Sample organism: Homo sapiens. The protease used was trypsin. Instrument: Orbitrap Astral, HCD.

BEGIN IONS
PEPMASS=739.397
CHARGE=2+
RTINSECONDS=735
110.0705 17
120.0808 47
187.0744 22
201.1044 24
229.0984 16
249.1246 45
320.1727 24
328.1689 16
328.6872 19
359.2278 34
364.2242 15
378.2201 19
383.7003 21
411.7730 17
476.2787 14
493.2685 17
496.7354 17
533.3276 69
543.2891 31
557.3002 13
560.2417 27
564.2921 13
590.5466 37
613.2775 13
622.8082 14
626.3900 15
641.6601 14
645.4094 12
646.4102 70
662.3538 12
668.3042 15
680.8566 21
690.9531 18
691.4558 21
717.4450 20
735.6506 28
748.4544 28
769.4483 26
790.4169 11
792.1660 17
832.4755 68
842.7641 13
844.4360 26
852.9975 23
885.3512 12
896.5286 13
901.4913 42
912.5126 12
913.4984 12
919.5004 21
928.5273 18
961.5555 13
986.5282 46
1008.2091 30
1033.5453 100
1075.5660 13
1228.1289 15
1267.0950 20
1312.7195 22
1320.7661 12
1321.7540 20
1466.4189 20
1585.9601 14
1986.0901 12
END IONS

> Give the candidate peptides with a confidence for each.
[TMTpro]-DLIADSNPMVV
Probability correct: 99%

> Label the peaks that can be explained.
internal-PMV 328.1689
b2 533.3276
b3 646.4102
b4 717.4450
b5 832.4755
b6-H2O 901.4913
b6 919.5004
b7 1033.5453

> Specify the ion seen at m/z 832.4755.
m/z 832.4755 is b5: the first 5 residues (DLIAD), charge 1+.

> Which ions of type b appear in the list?
b2, b3, b4, b5, b6 and b7.

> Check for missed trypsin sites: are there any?
The peptide contains none.

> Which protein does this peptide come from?
AP-2 complex subunit beta (AP2B1, P63010), residues 167 to 177.